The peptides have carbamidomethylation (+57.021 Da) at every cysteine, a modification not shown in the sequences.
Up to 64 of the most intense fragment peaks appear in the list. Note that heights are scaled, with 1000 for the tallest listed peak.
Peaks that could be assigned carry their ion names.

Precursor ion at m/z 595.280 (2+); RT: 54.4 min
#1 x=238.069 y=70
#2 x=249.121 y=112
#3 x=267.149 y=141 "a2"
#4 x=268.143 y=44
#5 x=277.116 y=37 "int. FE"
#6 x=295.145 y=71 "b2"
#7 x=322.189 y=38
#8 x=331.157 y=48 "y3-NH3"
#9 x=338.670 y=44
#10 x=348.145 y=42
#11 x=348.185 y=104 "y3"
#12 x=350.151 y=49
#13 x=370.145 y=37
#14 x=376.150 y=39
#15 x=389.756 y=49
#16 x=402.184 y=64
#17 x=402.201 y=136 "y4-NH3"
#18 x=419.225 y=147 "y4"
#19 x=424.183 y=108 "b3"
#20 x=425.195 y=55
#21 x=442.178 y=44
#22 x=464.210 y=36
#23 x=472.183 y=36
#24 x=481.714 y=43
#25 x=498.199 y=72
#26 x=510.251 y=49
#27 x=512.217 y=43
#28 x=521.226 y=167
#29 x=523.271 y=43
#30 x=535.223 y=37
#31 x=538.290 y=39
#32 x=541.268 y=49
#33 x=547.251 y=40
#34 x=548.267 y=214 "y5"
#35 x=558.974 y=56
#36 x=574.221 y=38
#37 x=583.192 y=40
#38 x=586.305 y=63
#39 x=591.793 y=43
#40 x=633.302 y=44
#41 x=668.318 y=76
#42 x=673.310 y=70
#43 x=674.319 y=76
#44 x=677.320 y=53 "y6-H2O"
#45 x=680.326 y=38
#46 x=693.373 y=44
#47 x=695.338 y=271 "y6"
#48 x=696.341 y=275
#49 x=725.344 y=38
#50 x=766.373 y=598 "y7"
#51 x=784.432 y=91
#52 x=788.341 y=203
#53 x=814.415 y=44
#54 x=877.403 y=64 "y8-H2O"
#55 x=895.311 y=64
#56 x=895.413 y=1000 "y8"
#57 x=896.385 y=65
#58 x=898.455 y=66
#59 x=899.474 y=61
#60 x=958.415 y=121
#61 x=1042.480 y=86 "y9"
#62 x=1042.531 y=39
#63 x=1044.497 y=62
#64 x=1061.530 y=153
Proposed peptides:
1. FFEAFEANSK (0.99)
Elemental formula: C56H76N12O17
Matched intensity: 49%
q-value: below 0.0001
Measured neutral mass: 1188.545 Da

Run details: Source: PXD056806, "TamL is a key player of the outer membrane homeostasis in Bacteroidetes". Sample organism: Flavobacterium johnsoniae. Sample details: medium: CYE medium. The proteins had been digested by trypsin. For these measurements the instrument was timsTOF Pro.